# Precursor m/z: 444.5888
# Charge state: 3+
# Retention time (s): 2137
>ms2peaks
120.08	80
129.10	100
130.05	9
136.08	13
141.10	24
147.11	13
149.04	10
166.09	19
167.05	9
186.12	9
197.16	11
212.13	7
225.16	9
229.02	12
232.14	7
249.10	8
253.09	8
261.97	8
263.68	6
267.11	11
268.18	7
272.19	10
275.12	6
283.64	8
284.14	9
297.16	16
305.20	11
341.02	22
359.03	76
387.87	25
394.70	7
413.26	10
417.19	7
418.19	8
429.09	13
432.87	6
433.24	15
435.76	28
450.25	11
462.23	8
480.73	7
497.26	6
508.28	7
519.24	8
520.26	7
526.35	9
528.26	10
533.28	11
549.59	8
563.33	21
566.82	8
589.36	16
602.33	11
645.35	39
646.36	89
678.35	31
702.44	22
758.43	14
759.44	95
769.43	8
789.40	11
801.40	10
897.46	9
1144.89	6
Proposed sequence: KRIAGQDLRAGF (confidence 0.99)
PTMs: none | Error: -1.8 ppm | Bonds covered: 6 of 11 | Protein match: Leucine-rich repeat-containing protein 40 (LRRC40, Q9H9A6) | Residues: 5-16 | Order taken from the database: R2-G5, R9-G11
Peak labels: 120.08 is immonium F, 678.35 is y6, 563.33 is y5, 166.09 is y1, 602.33 is y11^2+, 450.25 is y4, 789.40 is y7-NH3, 526.35 is b5, 769.43 is b7, 394.70 is y7-H2O^2+, 268.18 is b2-NH3, 263.68 is b5^2+

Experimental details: Taxonomy: Homo sapiens. The sample: material: frontal cortex; clinical group: Alzheimer's disease. Protease for the digest: Lys-N. Run on Orbitrap Eclipse, fragmented with HCD.